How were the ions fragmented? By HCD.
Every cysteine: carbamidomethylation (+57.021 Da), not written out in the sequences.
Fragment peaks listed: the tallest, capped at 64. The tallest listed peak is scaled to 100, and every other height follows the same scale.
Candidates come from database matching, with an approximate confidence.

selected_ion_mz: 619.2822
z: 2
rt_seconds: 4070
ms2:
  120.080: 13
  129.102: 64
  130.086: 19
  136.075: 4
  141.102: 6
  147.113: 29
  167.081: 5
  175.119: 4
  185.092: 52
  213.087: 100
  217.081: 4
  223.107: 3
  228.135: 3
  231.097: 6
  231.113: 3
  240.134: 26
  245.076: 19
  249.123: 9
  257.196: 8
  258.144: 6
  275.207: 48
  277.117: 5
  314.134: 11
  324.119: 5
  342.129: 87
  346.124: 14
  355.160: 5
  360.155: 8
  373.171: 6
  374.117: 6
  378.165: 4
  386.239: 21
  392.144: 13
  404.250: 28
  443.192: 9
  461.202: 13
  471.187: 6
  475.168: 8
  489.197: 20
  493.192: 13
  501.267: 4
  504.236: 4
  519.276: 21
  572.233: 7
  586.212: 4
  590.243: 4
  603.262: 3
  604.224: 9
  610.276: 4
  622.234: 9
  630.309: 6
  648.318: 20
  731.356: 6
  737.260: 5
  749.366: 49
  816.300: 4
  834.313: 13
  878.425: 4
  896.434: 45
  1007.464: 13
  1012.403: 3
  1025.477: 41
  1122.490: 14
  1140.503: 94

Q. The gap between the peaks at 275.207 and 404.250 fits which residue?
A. The gap is 129.043, which matches glutamate (E), residue mass 129.043.

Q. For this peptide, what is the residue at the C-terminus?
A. K = lysine.

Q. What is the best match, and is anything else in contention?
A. PDEFTEDEKK (0.99)

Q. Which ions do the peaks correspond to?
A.
- immonium F, 120.080
- y1-H2O, 129.102
- y1-NH3, 130.086
- y1, 147.113
- a2, 185.092
- b2, 213.087
- int DE-CO, 217.081
- int TE, 231.097
- int FT-H2O, 231.113
- int EK-H2O, 240.134
- int DE, 245.076
- int FT, 249.123
- y2-H2O, 257.196
- int EK, 258.144
- y2, 275.207
- int EF, 277.117
- a3, 314.134
- b3-H2O, 324.119
- b3, 342.129
- int TED, 346.124
- int DEK-H2O, 355.160
- int EFT-H2O, 360.155
- int DEK, 373.171
- int EDE, 374.117
- int EFT, 378.165
- y3-H2O, 386.239
- int DEF, 392.144
- y3, 404.250
- a4, 461.202
- b4-H2O, 471.187
- int TEDE, 475.168
- b4, 489.197
- int DEFT, 493.192
- y4-H2O, 501.267
- y8-H2O++, 504.236
- y4, 519.276
- b5-H2O, 572.233
- b5, 590.243
- precursor-H2O++, 610.276
- y5-H2O, 630.309
- y5, 648.318
- y6-H2O, 731.356
- y6, 749.366
- b7-H2O, 816.300
- b7, 834.313
- y7-H2O, 878.425
- y7, 896.434
- y8-H2O, 1007.464
- y8, 1025.477
- y9-H2O, 1122.490
- y9, 1140.503

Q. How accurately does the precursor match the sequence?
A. The calculated m/z equals 619.2828; accordingly, the error equals -0.9 ppm.

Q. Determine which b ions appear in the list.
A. b2, b3, b4, b5 and b7.